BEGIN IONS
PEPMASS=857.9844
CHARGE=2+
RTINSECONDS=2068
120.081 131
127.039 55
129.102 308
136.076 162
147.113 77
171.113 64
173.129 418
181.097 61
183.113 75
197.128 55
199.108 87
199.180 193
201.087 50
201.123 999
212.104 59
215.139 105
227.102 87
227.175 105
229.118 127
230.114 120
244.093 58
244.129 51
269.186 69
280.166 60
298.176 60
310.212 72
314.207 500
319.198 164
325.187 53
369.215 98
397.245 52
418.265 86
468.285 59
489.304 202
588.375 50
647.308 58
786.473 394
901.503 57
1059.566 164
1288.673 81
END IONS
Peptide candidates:
* TVIITQGTDPTVAVTAK (99%)
Mods: none
Formula: C75H131N19O26
Calculated monoisotopic mass: 1713.9513 Da
Precursor mass error: +1.7 ppm
Backbone bonds with an ion: 11 of 16
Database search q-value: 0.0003
Neutral mass: 1713.954 Da
Assignments: 201.123: b(2), 314.207: b(3), 173.129: a(2), 786.473: y(8), 129.102: y(1)-H2O, 489.304: y(5), 199.180: II-CO internal, 319.198: y(3), 1059.566: y(11), 230.114: TQ internal, 215.139: IT internal, 227.175: II internal, 369.215: PTVA internal, 199.108: PT internal, 418.265: y(4), 1288.673: y(13), 147.113: y(1), 183.113: b(2)-H2O, 171.113: VA internal, 181.097: PT-H2O internal, 280.166: PTV-H2O internal, 298.176: PTV internal, 212.104: TQ-H2O internal, 468.285: PTVAV internal, 901.503: y(9), 197.128: IT-H2O internal, 588.375: y(6)

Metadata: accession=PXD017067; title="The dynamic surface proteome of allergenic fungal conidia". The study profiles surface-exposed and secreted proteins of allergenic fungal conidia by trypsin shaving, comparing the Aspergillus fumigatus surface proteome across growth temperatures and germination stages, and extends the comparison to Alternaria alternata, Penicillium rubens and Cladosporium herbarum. Experimental condition: organism: Alternaria alternata; material: resting conidia. Protease: trypsin. Data were collected on Q Exactive.